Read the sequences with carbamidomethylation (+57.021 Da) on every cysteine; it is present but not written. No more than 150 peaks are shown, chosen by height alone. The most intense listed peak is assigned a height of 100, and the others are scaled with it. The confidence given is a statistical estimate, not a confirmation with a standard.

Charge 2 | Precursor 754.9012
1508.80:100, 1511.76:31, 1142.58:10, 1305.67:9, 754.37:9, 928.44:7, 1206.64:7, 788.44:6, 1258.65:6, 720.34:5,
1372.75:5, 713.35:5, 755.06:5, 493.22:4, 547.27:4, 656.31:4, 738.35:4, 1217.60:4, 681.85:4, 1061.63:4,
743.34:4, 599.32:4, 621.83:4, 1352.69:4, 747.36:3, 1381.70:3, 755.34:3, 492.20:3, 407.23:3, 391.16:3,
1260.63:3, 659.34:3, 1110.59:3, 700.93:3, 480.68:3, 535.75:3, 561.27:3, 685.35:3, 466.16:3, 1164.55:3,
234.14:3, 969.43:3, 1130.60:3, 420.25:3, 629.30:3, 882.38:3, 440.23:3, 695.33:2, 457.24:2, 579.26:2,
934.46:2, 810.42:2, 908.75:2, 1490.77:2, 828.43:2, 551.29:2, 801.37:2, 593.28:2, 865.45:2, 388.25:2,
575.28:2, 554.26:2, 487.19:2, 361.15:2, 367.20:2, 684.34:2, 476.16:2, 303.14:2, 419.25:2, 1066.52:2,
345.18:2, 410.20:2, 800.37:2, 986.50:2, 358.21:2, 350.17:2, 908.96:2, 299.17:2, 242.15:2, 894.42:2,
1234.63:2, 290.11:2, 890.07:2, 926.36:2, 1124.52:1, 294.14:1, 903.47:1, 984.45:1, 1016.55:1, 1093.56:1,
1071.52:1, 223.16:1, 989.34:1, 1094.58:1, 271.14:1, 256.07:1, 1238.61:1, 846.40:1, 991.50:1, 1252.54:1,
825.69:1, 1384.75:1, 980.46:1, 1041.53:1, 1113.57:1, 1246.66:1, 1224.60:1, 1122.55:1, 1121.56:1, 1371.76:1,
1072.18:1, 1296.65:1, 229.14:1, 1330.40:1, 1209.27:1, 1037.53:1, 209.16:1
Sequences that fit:
* HIQNIDIQHLAGK with a sodium ion in place of a proton (+21.982 Da); the site is not settled - 0.40
Precursor neutral mass: 1507.788 Da
Fragment assignments: a(2) 223.16, y(4) 388.25, b(9)++ 561.27, b(12)++ 681.85, b(6) 743.34, y(8) 903.47, y(9) 1016.55, y(10)-NH3 1113.57, b(9) 1121.56, y(10) 1130.60, a(10) 1206.64, b(10)-NH3 1217.60, b(10) 1234.63, y(11) 1258.65, b(11) 1305.67, precursor 1508.80

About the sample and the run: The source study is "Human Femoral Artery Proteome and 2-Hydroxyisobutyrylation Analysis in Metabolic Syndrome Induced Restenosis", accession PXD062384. The sample comes from Homo sapiens. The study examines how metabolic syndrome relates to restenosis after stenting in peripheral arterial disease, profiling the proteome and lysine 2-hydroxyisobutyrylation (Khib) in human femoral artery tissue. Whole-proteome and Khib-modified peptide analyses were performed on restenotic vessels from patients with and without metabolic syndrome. Peptides were generated by digestion with trypsin. The measurements were made on timsTOF Pro. The software merged each recognised isotope cluster into one peak at charge 1.